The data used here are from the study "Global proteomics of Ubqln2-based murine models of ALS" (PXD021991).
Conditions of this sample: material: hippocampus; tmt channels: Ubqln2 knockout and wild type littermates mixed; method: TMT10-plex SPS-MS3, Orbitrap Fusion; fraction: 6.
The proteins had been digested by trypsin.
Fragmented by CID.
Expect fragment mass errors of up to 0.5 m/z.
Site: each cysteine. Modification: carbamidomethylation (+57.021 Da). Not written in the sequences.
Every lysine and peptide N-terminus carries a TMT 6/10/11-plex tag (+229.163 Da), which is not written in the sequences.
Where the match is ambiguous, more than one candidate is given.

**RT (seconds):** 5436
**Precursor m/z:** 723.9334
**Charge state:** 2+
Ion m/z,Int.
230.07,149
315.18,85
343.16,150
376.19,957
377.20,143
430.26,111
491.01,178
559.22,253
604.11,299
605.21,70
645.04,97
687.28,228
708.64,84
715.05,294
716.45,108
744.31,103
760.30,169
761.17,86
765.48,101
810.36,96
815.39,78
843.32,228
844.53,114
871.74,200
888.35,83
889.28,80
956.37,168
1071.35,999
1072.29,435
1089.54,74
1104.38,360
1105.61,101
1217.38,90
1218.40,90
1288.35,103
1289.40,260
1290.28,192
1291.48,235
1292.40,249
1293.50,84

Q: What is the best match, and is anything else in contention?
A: LSEQGVLDK 99%

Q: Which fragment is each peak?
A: 376.19: y(1); 491.01: y(2); 604.11: y(3); 760.30: y(5); 888.35: y(6); 1104.38: y(8); 343.16: b(1); 430.26: b(2); 559.22: b(3); 687.28: b(4); 744.31: b(5); 843.32: b(6); 956.37: b(7); 1071.35: b(8); 315.18: a(1); 815.39: a(6); 715.05: prec-H2O 2+; 377.20: y(1) M+1; 605.21: y(3) M+1; 761.17: y(5) M+1; 1072.29: b(8) M+1

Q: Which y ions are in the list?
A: y1, y2, y3, y5, y6 and y8.

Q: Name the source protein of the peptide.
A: Glutamate receptor 1 (Gria1, P23818, Mus musculus), residues 767 to 775; the same sequence is also encoded elsewhere (other genes: 3).